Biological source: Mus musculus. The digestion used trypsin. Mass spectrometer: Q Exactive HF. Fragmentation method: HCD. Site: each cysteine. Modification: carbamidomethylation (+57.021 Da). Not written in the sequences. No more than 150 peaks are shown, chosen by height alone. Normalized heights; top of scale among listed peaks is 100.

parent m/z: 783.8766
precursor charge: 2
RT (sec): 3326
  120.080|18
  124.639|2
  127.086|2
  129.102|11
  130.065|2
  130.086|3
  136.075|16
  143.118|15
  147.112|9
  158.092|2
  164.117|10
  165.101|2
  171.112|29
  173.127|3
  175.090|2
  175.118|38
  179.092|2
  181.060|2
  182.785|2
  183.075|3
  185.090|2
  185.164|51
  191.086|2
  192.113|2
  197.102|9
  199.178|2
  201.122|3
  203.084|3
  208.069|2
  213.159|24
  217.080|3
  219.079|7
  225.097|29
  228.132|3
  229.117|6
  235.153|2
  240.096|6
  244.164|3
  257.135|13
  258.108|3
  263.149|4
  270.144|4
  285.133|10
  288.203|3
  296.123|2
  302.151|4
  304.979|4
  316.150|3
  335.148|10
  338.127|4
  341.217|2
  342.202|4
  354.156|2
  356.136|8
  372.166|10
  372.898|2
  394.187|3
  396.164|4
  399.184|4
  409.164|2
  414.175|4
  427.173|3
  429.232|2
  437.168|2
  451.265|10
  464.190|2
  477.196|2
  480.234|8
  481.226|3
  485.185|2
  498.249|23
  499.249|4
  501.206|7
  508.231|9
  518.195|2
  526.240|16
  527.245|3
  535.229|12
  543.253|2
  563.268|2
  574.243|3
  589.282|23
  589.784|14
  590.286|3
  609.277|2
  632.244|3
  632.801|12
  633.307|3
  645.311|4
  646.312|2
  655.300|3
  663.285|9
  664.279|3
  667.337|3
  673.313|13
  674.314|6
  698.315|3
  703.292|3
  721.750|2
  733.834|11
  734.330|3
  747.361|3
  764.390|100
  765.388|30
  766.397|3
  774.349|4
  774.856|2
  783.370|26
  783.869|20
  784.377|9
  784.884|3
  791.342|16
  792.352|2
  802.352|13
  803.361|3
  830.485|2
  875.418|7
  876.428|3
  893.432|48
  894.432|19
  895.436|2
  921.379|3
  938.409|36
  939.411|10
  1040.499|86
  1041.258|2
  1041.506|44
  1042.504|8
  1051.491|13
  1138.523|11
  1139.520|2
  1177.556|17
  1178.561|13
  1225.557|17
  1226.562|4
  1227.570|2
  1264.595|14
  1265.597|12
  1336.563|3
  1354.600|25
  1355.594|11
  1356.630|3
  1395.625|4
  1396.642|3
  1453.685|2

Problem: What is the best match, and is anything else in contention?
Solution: IVESSLFQQAECR
Confidence: 99%

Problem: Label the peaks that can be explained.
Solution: 175.118 is y1 +R | 335.148 is y2 +C | 464.190 is y3 +E | 535.229 is y4 +A | 663.285 is y5 +Q | 791.342 is y6 +Q | 938.409 is y7 +F | 1051.491 is y8 +L | 1138.523 is y9 +S | 1225.557 is y10 +S | 1354.600 is y11 +E | 213.159 is b2 +IV | 342.202 is b3 +E | 429.232 is b4 +S | 158.092 is y1-NH3 | 518.195 is y4-NH3 | 921.379 is y7-NH3 | 498.249 is b5-H2O | 185.164 is a2 | 316.150 is int. VES | 120.080 is immonium F | 499.249 is b5-H2O M+1 | 792.352 is y6 M+1 | 939.411 is y7 M+1 | 1139.520 is y9 M+1 | 1226.562 is y10 M+1 | 1227.570 is y10 M+2 | 1355.594 is y11 M+1
Apparently also in the isolation window: VAMSHFEPSEYIR, 2+, precursor 783.37. Ions: 171.112 is b2 | 288.203 is y2 | 302.151 is b3 | 451.265 is y3 | 526.240 is b5 | 667.337 is y5 | 673.313 is b6 | 764.390 is y6 | 802.352 is b7 | 893.432 is y7 | 1040.499 is y8 | 1177.556 is y9 | 1264.595 is y10 | 1395.625 is y11